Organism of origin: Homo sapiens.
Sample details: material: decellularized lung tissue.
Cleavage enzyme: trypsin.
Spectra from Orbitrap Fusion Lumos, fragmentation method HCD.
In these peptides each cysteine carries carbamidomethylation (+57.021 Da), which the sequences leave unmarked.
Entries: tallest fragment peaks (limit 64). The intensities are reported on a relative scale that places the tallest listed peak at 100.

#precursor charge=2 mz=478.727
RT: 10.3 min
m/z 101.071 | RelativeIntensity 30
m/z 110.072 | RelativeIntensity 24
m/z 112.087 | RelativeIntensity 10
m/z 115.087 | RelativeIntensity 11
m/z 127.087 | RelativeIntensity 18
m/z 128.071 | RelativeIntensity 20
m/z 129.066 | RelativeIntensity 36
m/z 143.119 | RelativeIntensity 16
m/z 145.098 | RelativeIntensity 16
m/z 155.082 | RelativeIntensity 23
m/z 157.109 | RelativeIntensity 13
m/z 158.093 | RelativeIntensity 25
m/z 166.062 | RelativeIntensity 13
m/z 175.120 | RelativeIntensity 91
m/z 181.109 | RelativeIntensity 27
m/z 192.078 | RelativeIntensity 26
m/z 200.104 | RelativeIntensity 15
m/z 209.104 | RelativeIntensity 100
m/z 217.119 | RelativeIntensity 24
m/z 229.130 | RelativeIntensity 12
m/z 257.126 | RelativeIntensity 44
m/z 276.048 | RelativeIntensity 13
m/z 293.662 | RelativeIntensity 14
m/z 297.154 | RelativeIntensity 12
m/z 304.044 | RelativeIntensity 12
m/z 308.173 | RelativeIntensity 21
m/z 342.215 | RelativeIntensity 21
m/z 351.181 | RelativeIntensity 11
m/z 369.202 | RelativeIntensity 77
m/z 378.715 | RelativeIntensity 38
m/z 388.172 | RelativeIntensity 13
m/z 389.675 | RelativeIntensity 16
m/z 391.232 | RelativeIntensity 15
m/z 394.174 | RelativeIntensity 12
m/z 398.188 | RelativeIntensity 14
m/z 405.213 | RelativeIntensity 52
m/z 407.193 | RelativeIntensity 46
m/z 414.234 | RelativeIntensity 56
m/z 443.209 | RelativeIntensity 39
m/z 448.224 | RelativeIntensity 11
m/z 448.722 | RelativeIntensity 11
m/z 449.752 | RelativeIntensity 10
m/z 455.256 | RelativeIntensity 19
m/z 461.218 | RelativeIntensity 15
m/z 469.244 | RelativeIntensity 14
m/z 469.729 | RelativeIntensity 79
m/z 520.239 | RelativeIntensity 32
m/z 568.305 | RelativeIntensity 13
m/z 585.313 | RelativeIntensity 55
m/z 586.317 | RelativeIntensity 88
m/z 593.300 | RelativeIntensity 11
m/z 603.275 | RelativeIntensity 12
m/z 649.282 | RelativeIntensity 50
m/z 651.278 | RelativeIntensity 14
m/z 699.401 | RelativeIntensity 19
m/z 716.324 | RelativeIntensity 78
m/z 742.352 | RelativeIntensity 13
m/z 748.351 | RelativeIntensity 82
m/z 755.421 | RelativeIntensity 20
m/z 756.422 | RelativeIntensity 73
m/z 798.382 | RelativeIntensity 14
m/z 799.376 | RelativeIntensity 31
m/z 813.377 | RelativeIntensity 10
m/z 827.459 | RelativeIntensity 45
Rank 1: AHVEN[Deamidated]TER
Est. probability: 99%
Close rivals: none in contention
Elemental formula: C38H61N13O16
Intensity explained: 30%
Cleavages seen: 6 of 7
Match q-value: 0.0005
Protein's organism: Homo sapiens
Measured neutral mass: 955.439 Da
Ions assigned: y1 +R = 175.120, y3 +TE = 405.213, y4 +N[Deamidated] = 520.239, y5 +E = 649.282, y6 +V = 748.351, y7^2 +H = 443.209, b2 +AH = 209.104, b3 +V = 308.173, y1-H2O = 157.109, y1-NH3 = 158.093, a2 = 181.109, imm(H) = 110.072, imm(R-NH3) = 112.087